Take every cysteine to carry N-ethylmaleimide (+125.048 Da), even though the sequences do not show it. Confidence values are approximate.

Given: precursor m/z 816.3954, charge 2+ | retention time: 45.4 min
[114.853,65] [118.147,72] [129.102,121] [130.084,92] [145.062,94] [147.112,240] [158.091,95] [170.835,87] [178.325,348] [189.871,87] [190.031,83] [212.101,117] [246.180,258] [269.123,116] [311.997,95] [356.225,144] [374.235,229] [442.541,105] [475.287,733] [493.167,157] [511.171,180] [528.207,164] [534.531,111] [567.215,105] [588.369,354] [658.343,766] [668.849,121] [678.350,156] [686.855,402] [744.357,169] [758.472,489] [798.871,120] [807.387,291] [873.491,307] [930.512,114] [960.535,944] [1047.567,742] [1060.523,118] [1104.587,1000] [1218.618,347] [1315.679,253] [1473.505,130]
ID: SGDGPNGSSDGLLTQVK
Reliability: very strong
Close rivals: none in contention
PTMs: none; Chemical formula: C66H110N20O28; Theoretical neutral mass: 1630.7798 Da; Explained intensity: 81%; Backbone bonds with an ion: 14 of 16; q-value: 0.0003; Precursor neutral mass: 1630.776 Da; Residues whose order the peaks leave open: S1-G2, G11-L12
Ions assigned:
1104.587 y11
960.535 y9
658.343 y13^2+
1047.567 y10
475.287 y4
758.472 y7
686.855 y14^2+
588.369 y5
1218.618 y12
873.491 y8
807.387 parent-18^2+
246.180 y2
1315.679 y13
147.112 y1
374.235 y3
511.171 b6-17
744.357 y15^2+
528.207 b6
678.350 y14-17^2+
129.102 y1-18
212.101 int(PN)
269.123 int(GPN)
567.215 b7-18
145.062 b2
130.084 y1-17

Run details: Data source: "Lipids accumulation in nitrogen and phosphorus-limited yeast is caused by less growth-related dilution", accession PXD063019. Species in the dataset: Yarrowia lipolytica and Rhodotorula toruloides. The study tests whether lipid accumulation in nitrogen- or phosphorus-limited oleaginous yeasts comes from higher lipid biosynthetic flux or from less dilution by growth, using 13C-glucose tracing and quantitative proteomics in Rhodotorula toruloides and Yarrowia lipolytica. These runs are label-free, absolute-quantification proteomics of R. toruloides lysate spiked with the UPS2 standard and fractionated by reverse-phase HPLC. Conditions of this sample: strain: IFO0880; material: cells; method: label-free data-dependent acquisition, Orbitrap Fusion Lumos. The proteins were cleaved with trypsin. Fragmentation type: HCD.